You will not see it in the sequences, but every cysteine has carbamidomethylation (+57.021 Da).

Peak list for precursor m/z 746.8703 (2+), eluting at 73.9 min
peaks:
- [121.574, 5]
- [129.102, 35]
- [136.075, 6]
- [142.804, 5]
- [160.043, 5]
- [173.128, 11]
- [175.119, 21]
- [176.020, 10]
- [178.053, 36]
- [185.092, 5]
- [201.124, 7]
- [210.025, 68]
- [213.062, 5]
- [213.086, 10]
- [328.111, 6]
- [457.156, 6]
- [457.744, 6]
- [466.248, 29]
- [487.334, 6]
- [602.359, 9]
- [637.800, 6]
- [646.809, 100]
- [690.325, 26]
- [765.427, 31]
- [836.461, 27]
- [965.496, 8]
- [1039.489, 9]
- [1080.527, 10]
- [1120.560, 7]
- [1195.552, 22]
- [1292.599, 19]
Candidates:
- LSPDDEAYDIAKR, 0.99
Modifications: none | Molecular formula: C64H101N17O24 | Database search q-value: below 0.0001 | Measured neutral mass: 1491.726 Da | Stretches of unproven order: I10-K12
Annotated peaks: 136.075: immonium Y, 173.128: a2, 175.119: y1, 185.092: internal SP, 201.124: b2, 213.086: internal PD, 328.111: internal PDD, 457.156: internal PDDE, 487.334: y4, 602.359: y5, 637.800: y11-H2O^2, 646.809: y11^2, 690.325: y12^2, 765.427: y6, 836.461: y7, 965.496: y8, 1080.527: y9, 1195.552: y10, 1292.599: y11

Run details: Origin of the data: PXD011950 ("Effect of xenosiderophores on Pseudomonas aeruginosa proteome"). The sample was obtained from Pseudomonas aeruginosa PAO1. The sample: strain: PAO1; material: cell lysate; medium: iron-starvation medium. The proteins underwent trypsin digestion. Instrument = Q Exactive.